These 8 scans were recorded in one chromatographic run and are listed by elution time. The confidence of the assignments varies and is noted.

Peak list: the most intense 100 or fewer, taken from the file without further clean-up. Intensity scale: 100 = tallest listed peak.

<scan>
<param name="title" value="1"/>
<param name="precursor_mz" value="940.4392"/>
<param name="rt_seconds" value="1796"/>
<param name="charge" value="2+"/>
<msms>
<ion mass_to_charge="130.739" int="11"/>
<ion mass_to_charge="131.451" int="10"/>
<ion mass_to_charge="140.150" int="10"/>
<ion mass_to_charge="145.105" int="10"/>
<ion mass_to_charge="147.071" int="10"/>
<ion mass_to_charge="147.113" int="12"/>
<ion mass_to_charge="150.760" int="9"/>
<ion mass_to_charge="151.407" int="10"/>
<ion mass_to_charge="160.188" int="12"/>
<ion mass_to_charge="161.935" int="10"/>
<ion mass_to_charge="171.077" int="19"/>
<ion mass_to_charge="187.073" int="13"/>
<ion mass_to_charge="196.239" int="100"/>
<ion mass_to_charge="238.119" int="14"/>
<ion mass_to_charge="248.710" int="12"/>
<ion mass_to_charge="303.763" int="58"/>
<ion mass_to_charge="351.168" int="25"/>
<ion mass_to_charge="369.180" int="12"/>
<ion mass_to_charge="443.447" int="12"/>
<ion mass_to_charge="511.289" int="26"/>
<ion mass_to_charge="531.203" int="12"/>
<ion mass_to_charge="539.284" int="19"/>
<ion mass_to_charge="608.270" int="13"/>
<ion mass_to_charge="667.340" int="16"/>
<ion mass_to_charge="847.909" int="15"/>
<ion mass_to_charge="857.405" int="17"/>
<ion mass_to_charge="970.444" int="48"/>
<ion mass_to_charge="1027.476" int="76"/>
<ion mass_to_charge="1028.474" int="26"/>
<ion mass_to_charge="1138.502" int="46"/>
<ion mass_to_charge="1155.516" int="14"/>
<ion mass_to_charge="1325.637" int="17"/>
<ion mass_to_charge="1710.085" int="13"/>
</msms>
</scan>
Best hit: GEP(+15.99)GPTGIQGP(+15.99)P(+15.99)GPAGEEGK [30%]
Observed mass: 1878.864 Da
Fragment matches: 147.113 = y_1+, 857.405 = y_9+, 970.444 = y_10+, 1027.476 = y_11+, 1155.516 = y_12+, 1325.637 = y_14+, 187.073 = b_2+, 1138.502 = y_12-NH3+, 369.180 = P(+15.99)GPT internal, 539.284 = P(+15.99)GPTGI internal, 1028.474 = y_11+ M+1

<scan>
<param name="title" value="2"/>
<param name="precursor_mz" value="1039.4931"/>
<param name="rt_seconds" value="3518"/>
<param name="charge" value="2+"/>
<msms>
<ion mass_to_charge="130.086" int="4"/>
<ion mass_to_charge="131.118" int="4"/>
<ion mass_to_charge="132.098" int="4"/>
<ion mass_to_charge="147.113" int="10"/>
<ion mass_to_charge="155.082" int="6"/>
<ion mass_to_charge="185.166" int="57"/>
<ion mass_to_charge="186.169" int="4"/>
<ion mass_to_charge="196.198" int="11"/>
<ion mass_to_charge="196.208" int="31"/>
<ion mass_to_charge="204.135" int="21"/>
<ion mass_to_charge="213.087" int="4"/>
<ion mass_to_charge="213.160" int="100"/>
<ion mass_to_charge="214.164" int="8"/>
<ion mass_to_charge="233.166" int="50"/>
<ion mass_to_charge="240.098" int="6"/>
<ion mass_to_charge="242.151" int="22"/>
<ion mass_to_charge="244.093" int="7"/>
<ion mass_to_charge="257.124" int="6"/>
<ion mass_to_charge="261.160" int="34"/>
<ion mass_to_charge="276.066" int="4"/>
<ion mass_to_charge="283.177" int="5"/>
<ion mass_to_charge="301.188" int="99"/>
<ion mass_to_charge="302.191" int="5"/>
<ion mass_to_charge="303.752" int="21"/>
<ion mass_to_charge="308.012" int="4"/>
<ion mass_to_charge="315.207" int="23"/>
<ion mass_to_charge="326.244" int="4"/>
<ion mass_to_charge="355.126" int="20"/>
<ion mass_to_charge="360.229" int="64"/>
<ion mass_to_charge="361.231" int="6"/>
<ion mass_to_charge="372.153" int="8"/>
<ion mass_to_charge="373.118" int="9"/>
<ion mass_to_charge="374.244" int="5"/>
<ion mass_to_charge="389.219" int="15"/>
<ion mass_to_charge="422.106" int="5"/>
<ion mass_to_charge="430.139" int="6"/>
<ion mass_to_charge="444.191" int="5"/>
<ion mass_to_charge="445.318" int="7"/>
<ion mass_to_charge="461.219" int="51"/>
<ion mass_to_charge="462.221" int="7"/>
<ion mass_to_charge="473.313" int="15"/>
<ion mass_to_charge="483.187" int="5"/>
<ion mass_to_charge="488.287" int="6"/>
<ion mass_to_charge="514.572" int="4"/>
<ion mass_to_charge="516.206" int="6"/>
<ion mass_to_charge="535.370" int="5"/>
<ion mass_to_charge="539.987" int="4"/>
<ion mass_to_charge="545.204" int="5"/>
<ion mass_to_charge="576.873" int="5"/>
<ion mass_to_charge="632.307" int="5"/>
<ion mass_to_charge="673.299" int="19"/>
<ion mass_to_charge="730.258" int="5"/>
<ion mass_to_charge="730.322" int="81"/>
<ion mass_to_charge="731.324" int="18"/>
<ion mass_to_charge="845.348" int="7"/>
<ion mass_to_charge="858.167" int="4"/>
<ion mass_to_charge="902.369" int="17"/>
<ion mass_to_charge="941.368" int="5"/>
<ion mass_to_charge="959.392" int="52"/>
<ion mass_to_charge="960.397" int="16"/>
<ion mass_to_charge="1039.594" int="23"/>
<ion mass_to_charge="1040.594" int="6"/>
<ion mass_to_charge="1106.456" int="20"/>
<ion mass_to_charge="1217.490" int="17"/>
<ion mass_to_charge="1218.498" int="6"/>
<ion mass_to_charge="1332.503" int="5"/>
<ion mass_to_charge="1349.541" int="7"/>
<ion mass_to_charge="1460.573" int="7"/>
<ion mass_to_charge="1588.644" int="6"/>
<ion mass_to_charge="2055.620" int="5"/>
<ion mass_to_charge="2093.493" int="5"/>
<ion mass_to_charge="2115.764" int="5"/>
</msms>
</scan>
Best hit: VLFLQQDQFGGN(+0.98)GPDC(+57.02)PGK [99%]
Elemental formula: C91H136N24O30S; Protein match: Lactotransferrin (LTF, O77811); Location: 616-634; Observed mass: 2076.972 Da; Residues the ladder does not order: V1-L2, D7-Q8, P14-D15
Fragment matches: 147.113 = y_1+, 204.135 = y_2+, 301.188 = y_3+, 461.219 = y_4+, 673.299 = y_6+, 730.322 = y_7+, 845.348 = y_8+, 902.369 = y_9+, 959.392 = y_10+, 1106.456 = y_11+, 1349.541 = y_13+, 213.160 = b_2+, 360.229 = b_3+, 473.313 = b_4+, 130.086 = y_1-NH3+, 283.177 = y_3-H2O+, 444.191 = y_4-NH3+, 1217.490 = y_12-NH3+, 1460.573 = y_14-NH3+, 1588.644 = y_15-NH3+, 185.166 = a_2+, 445.318 = a_4+, 155.082 = GP internal, 213.087 = PD internal, 233.166 = LF-CO internal, 242.151 = LQ internal, 244.093 = QD internal, 257.124 = QQ internal, 261.160 = LF internal, 276.066 = DC(+57.02) internal, 372.153 = QQD internal, 373.118 = PDC(+57.02) internal, 374.244 = LFL internal, 389.219 = FLQ internal, 430.139 = GPDC(+57.02) internal, 186.169 = a_2+ M+1, 214.164 = b_2+ M+1, 302.191 = y_3+ M+1, 361.231 = b_3+ M+1, 462.221 = y_4+ M+1, 731.324 = y_7+ M+1, 960.397 = y_10+ M+1, 1218.498 = y_12-NH3+ M+1

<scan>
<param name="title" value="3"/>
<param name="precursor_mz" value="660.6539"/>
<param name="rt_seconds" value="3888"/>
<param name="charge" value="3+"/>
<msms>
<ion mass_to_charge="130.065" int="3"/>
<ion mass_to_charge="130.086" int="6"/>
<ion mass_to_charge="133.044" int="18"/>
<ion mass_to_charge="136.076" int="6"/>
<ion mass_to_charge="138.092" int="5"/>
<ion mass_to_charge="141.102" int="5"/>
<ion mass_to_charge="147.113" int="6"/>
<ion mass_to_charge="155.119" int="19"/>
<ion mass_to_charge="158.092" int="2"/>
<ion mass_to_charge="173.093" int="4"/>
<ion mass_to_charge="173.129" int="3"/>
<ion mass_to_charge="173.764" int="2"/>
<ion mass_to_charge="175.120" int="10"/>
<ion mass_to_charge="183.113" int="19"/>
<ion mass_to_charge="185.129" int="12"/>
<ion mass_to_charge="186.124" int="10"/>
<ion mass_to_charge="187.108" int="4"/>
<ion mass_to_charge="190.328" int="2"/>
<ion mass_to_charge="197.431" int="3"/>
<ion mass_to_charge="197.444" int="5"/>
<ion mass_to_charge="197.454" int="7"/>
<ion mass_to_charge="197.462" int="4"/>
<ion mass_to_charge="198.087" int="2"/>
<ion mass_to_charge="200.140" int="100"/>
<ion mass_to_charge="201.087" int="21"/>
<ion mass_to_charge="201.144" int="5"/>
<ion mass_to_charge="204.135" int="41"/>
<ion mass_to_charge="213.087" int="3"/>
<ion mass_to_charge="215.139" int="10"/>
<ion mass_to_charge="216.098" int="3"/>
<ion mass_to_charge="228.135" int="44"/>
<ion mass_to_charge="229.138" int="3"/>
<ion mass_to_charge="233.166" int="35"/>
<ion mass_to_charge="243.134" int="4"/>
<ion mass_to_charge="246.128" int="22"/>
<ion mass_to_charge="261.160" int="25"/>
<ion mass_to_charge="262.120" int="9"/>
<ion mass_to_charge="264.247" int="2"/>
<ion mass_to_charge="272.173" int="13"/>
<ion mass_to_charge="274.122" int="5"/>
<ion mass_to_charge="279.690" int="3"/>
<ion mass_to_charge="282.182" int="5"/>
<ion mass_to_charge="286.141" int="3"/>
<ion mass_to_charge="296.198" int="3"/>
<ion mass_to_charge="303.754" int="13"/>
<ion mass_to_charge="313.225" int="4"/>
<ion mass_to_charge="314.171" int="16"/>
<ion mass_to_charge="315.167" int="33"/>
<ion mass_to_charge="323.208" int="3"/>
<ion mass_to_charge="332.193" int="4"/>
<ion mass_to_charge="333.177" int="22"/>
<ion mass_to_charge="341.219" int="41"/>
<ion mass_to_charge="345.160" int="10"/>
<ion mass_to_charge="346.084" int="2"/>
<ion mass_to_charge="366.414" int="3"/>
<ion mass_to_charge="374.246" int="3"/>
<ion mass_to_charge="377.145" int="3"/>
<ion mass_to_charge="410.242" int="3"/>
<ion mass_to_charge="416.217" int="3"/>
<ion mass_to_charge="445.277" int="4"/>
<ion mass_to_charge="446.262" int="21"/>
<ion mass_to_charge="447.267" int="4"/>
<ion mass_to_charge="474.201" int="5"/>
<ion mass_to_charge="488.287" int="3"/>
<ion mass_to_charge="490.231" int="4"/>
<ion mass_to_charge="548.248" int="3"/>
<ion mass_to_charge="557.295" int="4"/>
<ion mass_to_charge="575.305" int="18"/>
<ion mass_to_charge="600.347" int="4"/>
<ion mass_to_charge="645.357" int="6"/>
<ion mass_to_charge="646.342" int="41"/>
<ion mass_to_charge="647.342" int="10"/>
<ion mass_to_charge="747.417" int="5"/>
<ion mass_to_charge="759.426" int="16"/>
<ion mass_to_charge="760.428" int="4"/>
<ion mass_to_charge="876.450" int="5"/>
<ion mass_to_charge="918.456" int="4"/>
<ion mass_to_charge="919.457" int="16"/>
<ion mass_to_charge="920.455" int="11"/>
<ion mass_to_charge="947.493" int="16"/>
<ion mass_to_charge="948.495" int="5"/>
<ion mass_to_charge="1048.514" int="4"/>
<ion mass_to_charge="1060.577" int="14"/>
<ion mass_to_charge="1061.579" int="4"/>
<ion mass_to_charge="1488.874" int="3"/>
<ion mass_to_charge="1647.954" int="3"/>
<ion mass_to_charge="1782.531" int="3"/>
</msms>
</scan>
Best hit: NLLFNDNTEC(+57.02)LAELQ(+0.98)GK [98%]
Elemental formula: C84H134N22O31S; Protein match: Lactotransferrin (LTF, O77811); Location: 644-660; Observed mass: 1978.940 Da; Residues the ladder does not order: N1-L2, N5-E9
Fragment matches: 147.113 = y_1+, 204.135 = y_2+, 333.177 = y_3+, 446.262 = y_4+, 575.305 = y_5+, 646.342 = y_6+, 759.426 = y_7+, 919.457 = y_8+, 228.135 = b_2+, 341.219 = b_3+, 488.287 = b_4+, 130.086 = y_1-NH3+, 186.124 = y_2-H2O+, 187.108 = y_2-NH3+, 315.167 = y_3-H2O+, 557.295 = y_5-H2O+, 323.208 = b_3-H2O+, 200.140 = a_2+, 313.225 = a_3+, 173.093 = AE-CO internal, 185.129 = LA internal, 198.087 = NT-H2O internal, 201.087 = AE internal, 215.139 = EL-CO internal, 216.098 = NT internal, 233.166 = LF-CO internal, 243.134 = EL internal, 246.128 = C(+57.02)L-CO internal, 261.160 = LF internal, 262.120 = FN internal, 274.122 = C(+57.02)L internal, 314.171 = LAE internal, 345.160 = C(+57.02)LA internal, 374.246 = LLF internal, 377.145 = FND internal, 474.201 = EC(+57.02)LA internal, 490.231 = LFND internal, 133.044 = imm C(cam), 201.144 = a_2+ M+1, 229.138 = b_2+ M+1, 447.267 = y_4+ M+1, 647.342 = y_6+ M+1, 760.428 = y_7+ M+1, 920.455 = y_8+ M+1

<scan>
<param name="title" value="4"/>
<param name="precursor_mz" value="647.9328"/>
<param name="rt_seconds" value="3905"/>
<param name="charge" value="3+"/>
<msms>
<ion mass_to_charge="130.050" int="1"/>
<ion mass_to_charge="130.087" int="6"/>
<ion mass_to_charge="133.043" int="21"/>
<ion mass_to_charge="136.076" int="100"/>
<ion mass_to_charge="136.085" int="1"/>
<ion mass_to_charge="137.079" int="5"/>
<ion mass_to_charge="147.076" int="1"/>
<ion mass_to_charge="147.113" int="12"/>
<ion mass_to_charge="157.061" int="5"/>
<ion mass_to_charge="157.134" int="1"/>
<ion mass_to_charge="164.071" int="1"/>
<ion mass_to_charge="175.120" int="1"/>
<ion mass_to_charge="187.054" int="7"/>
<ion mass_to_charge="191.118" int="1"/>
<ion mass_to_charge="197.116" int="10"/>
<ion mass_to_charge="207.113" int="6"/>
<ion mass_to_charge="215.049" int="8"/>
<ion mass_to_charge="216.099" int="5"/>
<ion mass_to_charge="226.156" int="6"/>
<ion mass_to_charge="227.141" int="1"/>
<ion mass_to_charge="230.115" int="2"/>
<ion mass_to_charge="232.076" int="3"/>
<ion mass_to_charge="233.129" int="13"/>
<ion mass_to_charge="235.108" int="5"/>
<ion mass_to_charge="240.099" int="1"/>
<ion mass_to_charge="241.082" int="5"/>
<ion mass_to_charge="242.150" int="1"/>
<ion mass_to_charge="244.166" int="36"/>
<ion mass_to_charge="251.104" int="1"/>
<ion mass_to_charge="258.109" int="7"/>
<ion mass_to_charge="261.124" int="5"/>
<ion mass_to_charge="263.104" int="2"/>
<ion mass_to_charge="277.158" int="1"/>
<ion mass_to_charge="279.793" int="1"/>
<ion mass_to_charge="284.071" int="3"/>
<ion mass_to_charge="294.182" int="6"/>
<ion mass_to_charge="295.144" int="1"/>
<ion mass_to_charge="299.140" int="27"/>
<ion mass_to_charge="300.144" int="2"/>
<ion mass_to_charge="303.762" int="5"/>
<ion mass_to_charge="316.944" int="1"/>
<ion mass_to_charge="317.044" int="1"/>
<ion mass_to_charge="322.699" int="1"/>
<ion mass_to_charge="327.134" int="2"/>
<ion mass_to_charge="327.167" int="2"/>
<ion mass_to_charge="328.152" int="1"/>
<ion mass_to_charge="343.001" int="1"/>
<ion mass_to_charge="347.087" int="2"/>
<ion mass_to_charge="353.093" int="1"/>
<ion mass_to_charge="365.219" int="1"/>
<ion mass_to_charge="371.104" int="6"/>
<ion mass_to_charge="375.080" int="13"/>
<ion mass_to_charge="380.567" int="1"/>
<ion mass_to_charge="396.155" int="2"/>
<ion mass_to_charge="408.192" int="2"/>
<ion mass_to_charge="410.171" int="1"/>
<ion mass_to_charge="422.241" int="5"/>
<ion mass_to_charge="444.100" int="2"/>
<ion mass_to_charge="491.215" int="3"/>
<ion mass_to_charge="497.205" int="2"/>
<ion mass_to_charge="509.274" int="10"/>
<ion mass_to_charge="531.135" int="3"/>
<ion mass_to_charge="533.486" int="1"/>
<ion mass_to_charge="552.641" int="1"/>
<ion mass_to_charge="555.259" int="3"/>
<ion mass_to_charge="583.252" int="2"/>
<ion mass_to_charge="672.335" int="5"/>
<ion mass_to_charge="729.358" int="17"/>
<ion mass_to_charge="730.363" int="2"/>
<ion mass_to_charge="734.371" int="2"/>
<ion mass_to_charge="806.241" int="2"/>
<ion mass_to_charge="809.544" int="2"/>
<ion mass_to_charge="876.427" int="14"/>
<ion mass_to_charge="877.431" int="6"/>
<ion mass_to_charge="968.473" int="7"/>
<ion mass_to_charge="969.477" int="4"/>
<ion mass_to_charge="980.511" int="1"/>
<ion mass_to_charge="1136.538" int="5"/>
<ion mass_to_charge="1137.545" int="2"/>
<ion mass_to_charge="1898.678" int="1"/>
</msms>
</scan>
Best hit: C(+39.99)AC(+57.02)SSQEPYFGYSGAFK [75%]
Observed mass: 1940.777 Da
Fragment matches: 147.113 = y_1+, 294.182 = y_2+, 365.219 = y_3+, 422.241 = y_4+, 509.274 = y_5+, 672.335 = y_6+, 729.358 = y_7+, 876.427 = y_8+, 1136.538 = y_10+, 215.049 = b_2+, 375.080 = b_3+, 806.241 = b_7+, 130.087 = y_1-NH3+, 277.158 = y_2-NH3+, 444.100 = b_4-H2O+, 531.135 = b_5-H2O+, 187.054 = a_2+, 347.087 = a_3+, 216.099 = SQ internal, 230.115 = QE-CO internal, 232.076 = AC(+57.02) internal, 233.129 = PY-CO internal, 240.099 = QE-H2O internal, 251.104 = YS internal, 258.109 = QE internal, 261.124 = PY internal, 408.192 = PYF internal, 133.043 = imm C(cam), 136.076 = imm Y, 137.079 = imm Y M+1, 730.363 = y_7+ M+1, 877.431 = y_8+ M+1, 1137.545 = y_10+ M+1

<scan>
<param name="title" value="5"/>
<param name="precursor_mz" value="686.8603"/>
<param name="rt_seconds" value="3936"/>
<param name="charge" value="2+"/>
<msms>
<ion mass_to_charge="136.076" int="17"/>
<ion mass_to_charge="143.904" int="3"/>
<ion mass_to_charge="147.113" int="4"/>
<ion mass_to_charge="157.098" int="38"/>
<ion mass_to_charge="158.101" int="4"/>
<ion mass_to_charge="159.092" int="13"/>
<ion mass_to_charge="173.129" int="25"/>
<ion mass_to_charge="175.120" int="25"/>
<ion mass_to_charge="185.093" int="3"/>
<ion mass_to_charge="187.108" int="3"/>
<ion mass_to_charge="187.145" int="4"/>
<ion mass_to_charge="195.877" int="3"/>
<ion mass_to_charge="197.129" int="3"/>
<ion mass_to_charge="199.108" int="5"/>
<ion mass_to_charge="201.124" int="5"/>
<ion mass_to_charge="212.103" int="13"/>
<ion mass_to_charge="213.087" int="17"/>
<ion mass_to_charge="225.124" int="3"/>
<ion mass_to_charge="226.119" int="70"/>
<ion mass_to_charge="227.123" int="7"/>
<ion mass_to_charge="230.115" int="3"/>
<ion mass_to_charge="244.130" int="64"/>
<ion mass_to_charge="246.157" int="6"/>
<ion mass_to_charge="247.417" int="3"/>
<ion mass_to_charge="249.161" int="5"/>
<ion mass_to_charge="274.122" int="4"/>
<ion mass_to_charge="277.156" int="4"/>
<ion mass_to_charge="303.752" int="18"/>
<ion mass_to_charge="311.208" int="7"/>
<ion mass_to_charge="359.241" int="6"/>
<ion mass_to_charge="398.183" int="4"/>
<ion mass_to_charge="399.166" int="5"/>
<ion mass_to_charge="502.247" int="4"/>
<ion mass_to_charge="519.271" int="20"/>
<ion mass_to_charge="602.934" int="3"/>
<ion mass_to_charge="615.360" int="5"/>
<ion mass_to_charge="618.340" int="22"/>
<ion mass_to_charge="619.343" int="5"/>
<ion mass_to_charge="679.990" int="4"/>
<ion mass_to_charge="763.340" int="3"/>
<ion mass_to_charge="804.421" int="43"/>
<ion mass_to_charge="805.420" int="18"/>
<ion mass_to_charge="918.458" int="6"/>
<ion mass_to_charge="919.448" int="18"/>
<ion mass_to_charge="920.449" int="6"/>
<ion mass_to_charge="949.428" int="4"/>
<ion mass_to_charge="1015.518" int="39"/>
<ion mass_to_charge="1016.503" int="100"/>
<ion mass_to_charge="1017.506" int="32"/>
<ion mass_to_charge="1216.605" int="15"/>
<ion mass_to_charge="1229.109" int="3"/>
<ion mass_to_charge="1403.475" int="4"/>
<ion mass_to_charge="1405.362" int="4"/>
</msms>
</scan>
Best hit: GVSLPN(+0.98)WVC(+57.02)LAR [98%]
Elemental formula: C61H97N17O17S; Protein match: lysozyme (LYZ, F7CU94); Location: 40-51; Observed mass: 1371.706 Da; Residues the ladder does not order: G1-V2
Fragment matches: 175.120 = y_1+, 246.157 = y_2+, 359.241 = y_3+, 519.271 = y_4+, 618.340 = y_5+, 804.421 = y_6+, 919.448 = y_7+, 1016.503 = y_8+, 157.098 = b_2+, 244.130 = b_3+, 502.247 = y_4-NH3+, 226.119 = b_3-H2O+, 173.129 = SL-CO internal, 185.093 = PN(+0.98)-CO internal, 187.108 = VS internal, 201.124 = SL internal, 213.087 = PN(+0.98) internal, 274.122 = C(+57.02)L internal, 399.166 = PN(+0.98)W internal, 159.092 = imm W, 158.101 = b_2+ M+1, 227.123 = b_3-H2O+ M+1, 619.343 = y_5+ M+1, 805.420 = y_6+ M+1, 920.449 = y_7+ M+1, 1017.506 = y_8+ M+1

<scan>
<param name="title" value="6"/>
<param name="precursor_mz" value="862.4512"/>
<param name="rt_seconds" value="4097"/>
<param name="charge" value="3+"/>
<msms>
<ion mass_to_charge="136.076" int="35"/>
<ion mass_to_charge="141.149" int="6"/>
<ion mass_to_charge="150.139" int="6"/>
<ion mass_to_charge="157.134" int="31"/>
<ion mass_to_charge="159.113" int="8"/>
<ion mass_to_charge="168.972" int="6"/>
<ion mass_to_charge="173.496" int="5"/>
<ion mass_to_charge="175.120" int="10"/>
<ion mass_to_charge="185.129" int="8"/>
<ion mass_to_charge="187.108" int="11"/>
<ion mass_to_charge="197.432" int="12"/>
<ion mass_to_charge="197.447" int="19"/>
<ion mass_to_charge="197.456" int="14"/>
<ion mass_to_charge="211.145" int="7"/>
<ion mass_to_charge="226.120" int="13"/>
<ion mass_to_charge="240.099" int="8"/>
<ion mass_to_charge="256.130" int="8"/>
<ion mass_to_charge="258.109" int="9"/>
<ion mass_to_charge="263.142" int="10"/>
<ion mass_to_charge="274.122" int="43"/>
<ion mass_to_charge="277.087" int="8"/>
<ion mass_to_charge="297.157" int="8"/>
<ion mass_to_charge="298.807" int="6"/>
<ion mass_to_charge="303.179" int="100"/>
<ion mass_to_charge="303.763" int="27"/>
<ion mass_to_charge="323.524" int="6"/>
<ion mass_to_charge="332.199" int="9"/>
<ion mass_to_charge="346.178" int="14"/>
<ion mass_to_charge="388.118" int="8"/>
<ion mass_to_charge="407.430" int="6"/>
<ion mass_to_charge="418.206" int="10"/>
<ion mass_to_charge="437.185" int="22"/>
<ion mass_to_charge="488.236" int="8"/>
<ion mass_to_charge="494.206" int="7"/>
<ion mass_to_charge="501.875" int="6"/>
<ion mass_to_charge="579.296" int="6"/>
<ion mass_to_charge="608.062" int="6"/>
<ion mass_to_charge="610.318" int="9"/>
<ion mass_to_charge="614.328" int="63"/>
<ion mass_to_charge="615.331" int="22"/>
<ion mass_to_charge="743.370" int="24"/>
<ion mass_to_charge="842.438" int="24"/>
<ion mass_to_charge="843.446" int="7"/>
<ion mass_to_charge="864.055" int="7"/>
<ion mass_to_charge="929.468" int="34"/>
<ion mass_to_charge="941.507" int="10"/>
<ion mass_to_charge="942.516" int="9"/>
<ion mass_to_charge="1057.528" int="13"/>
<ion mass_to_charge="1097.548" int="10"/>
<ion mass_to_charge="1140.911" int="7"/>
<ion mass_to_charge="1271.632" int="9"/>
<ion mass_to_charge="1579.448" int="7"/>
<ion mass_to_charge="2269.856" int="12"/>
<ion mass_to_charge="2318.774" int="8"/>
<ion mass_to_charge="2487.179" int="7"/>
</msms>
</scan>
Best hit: AIFPQN(+0.98)GLVVSSVDVQSVEPVDQR as its M+1 isotope [85%]
Elemental formula: C113H182N30O39; Protein match: Major vault protein (MVP, F6Q698); Location: 648-671; Observed mass: 2584.332 Da (M+1 peak); Residues the ladder does not order: A1-I2, P4-L8, V10-V13, D14-V15, S17-V18, P20-V21
Fragment matches: 175.120 = y_1+, 303.179 = y_2+, 418.206 = y_3+, 614.328 = y_5+, 743.370 = y_6+, 929.468 = y_8+, 1057.528 = y_9+, 1271.632 = y_11+, 185.129 = b_2+, 332.199 = b_3+, 842.438 = b_8+, 941.507 = b_9+, 157.134 = a_2+, 159.113 = VS-CO internal, 187.108 = VS internal, 226.120 = PQ internal, 610.318 = PQN(+0.98)GLV internal, 615.331 = y_5+ M+1, 843.446 = b_8+ M+1, 942.516 = b_9+ M+1

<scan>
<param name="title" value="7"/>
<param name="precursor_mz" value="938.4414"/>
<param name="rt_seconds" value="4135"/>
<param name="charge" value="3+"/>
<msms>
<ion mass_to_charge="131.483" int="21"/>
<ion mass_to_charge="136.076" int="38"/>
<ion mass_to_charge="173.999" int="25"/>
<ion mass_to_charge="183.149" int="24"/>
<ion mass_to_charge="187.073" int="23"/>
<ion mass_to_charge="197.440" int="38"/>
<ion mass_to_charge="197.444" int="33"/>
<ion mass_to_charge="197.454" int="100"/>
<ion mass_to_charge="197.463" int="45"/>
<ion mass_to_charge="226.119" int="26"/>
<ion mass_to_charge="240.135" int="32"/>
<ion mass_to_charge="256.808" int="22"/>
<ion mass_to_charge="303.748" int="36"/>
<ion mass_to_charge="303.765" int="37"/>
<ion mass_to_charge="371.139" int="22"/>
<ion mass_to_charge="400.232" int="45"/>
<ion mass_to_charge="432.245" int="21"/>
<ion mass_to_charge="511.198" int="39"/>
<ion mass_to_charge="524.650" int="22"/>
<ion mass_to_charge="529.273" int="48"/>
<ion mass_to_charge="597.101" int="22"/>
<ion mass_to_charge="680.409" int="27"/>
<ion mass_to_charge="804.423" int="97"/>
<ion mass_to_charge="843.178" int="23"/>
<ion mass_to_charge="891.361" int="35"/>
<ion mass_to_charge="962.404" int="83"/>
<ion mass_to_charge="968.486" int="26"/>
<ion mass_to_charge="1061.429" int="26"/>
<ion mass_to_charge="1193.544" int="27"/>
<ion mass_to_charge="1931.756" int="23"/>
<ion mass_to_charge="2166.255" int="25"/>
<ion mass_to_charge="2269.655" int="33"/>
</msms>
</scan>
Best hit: QC(+57.02)VGTVILDPVKDYFDASC(+57.02)DEPQR as its M+1 isotope [60%]
Observed mass: 2812.302 Da (M+1 peak)
Fragment matches: 400.232 = y_3+, 529.273 = y_4+, 891.361 = y_7+, 962.404 = y_8+, 371.139 = b_3-NH3+, 968.486 = b_9-H2O+, 136.076 = imm Y

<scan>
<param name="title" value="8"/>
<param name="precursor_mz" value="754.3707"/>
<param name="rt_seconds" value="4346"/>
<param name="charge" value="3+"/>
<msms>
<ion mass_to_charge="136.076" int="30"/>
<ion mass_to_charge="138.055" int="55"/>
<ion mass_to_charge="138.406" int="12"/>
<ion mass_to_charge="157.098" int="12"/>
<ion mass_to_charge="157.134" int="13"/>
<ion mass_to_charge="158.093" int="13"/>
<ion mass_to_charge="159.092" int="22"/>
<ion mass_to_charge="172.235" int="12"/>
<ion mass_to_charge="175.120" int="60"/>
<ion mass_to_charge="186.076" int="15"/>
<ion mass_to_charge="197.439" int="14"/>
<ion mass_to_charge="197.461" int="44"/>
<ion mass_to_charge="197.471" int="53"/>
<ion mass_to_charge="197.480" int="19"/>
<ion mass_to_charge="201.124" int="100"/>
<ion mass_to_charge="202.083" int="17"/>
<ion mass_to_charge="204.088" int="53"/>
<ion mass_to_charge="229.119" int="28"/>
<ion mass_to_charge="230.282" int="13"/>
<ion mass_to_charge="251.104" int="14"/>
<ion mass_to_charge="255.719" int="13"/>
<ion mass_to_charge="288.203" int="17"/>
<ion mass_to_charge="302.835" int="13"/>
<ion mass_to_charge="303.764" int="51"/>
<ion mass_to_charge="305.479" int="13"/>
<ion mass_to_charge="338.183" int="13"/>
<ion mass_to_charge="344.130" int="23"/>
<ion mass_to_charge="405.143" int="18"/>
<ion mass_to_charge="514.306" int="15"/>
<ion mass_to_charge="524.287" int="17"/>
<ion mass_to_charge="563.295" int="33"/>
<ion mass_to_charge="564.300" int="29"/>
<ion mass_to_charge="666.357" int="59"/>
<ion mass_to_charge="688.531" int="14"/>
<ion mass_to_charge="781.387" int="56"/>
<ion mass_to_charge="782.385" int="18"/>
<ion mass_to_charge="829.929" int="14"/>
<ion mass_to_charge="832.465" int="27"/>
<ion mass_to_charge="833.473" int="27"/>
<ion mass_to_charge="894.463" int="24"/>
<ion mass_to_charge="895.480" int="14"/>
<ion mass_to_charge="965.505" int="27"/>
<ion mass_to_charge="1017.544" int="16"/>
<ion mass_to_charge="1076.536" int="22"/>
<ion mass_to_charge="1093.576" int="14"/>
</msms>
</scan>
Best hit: DISNYGFPSSVQAIDAAVSYR as its M+1 isotope [90%]
Elemental formula: C100H150N26O34; Observed mass: 2260.090 Da (M+1 peak); Residues the ladder does not order: D1-I2, S3-V11, V18-S19
Fragment matches: 175.120 = y_1+, 338.183 = y_2+, 524.287 = y_4+, 666.357 = y_6+, 781.387 = y_7+, 894.463 = y_8+, 965.505 = y_9+, 1093.576 = y_10+, 229.119 = b_2+, 158.093 = y_1-NH3+, 1076.536 = y_10-NH3+, 201.124 = a_2+, 202.083 = SN internal, 251.104 = SY internal, 136.076 = imm Y, 782.385 = y_7+ M+1

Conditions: The sample comes from Equus caballus. Experimental condition: material: dental pulp of cheek tooth; extract: guanidine hydrochloride extract. Proteins were proteolysed with trypsin. MS/MS acquired on Q Exactive HF.